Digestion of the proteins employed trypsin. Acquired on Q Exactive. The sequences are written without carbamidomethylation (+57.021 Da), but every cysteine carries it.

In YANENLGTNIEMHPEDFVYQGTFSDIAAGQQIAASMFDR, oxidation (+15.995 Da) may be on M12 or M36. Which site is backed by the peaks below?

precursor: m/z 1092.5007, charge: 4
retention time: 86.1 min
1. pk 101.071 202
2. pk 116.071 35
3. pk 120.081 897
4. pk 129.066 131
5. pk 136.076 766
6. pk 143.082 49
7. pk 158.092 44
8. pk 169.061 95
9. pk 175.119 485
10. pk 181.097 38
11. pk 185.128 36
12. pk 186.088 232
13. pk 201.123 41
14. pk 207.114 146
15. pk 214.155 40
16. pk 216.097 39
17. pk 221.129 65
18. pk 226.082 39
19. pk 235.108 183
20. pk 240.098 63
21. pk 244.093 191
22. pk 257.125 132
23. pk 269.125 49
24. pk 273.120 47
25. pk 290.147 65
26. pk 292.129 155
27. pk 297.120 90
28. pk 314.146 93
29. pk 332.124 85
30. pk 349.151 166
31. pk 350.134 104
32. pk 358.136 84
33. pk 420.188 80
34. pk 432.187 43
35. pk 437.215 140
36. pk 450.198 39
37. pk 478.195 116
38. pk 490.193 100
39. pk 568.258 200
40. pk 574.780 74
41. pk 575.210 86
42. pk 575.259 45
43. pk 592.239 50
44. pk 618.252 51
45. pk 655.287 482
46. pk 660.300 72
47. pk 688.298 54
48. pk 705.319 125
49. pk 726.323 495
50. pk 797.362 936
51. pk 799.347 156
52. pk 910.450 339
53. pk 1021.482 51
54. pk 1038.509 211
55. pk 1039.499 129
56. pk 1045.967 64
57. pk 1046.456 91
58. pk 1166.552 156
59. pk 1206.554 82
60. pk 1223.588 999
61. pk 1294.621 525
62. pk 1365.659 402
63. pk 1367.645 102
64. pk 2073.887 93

The modification must be on M12, not on M36, to fit y7 at 797.362, y11 at 1223.588 and y12 at 1294.621. The residue carrying it is M12: YANENLGTNIEM[Oxidation]HPEDFVYQGTFSDIAAGQQIAASMFDR.

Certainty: almost certain, 99%
Peak identities:
Imm-Q 101.07
Imm-F 120.08
int AG 129.07
Imm-Y 136.08
int AA 143.08
y1-NH3 158.09
y1 175.12
int IA 185.13
int AN 186.09
a2 207.11
int TN 216.10
int NE-H2O 226.08
b2 235.11
int NE 244.09
int QQ 257.13
y2-NH3 273.12
y2 290.15
int YQ 292.13
int GQQ 314.15
b3-NH3 332.12
b3 349.15
int FSD 350.13
int NEN 358.14
y3-NH3 420.19
y3 437.22
a4 450.20
b4 478.20
y4 568.26
y10-H2O^2 574.78
b5-NH3 575.21
b5 592.24
y5 655.29
b6-NH3 688.30
b6 705.32
y6 726.32
y7 797.36
y8 910.45
y9-NH3 1021.48
y9 1038.51
b18^2 1045.97
y10 1166.55
y11-NH3 1206.55
y11 1223.59
y12 1294.62
y13 1365.66
b18-NH3 2073.89